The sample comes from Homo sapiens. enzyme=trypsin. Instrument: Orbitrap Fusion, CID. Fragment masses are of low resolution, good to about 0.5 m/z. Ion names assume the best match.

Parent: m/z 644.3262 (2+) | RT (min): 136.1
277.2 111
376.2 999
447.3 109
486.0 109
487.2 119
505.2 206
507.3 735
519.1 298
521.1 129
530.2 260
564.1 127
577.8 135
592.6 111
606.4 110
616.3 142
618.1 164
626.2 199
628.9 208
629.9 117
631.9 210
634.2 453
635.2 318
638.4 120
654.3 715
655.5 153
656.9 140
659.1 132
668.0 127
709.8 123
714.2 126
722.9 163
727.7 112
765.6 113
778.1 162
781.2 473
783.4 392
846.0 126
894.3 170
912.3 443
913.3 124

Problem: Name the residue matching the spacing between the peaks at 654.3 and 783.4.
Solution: Peak-to-peak difference 129.1; matches glutamate (E), residue mass 129.0.

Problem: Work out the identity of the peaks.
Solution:
376.2 → y1 +K(tmt)
507.3 → y2 +M
654.3 → y3 +F
783.4 → y4 +E
530.2 → y6^2 +FE
505.2 → b4
634.2 → b5 +E
781.2 → b6 +F
487.2 → b4-H2O
894.3 → b7-H2O
912.3 → b7 or y5
655.5 → y3+i

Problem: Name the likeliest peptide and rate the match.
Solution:
#1 LDFEEFMK(tmt), almost certain, 99%

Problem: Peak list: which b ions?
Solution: b4, b5 and b6.

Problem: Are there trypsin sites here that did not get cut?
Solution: No missed sites.